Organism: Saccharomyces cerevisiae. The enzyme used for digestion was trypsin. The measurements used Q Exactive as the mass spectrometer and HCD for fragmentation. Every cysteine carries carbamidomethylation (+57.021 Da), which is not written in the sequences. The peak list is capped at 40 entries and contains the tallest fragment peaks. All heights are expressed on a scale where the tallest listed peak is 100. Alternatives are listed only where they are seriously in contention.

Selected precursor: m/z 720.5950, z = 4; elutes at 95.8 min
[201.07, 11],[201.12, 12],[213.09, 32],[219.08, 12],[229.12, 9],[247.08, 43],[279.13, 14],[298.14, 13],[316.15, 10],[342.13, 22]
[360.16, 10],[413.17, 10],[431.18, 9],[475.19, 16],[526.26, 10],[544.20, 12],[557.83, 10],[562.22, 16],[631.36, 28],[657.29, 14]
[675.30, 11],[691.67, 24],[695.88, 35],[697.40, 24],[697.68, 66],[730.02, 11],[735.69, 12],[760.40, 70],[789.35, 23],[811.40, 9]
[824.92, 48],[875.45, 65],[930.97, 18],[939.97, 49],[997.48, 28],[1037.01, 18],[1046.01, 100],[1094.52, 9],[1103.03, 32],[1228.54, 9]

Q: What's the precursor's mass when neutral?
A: Computed: 2878.351 Da. Method: (m/z − 1.00728) × 4.

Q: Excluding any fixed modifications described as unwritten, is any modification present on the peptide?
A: No modifications to list.

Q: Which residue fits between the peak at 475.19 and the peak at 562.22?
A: Between the peaks lies a gap of 87.03, matching serine (S), for which the residue mass is 87.03.

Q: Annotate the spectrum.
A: {"557.83": "y9^2", "631.36": "y10^2 +F", "695.88": "y11^2 +E", "760.40": "y12^2 +E", "824.92": "y13^2 +E", "875.45": "y14^2 +T", "939.97": "y15^2 +E", "997.48": "y16^2 +D", "1046.01": "y17^2 +P", "697.68": "y17^3", "1103.03": "y18^2 +N", "735.69": "y18^3", "247.08": "b2 +MD", "360.16": "b3 +L", "475.19": "b4 +D", "562.22": "b5 +S", "675.30": "b6 +I", "789.35": "b7 +N", "930.97": "y15-H2O^2", "1037.01": "y17-H2O^2", "1094.52": "y18-NH3^2", "657.29": "b6-H2O", "219.08": "a2", "201.12": "SI internal", "213.09": "PD internal", "229.12": "DL internal", "298.14": "LDS-H2O internal", "316.15": "LDS internal", "342.13": "PDE internal", "431.18": "DLDS internal"}

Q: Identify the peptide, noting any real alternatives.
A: {"MDLDSINPDETEEEFQNRVNSIRK": 0.99}

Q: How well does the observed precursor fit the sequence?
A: Computed m/z 720.5924, giving +3.7 ppm error.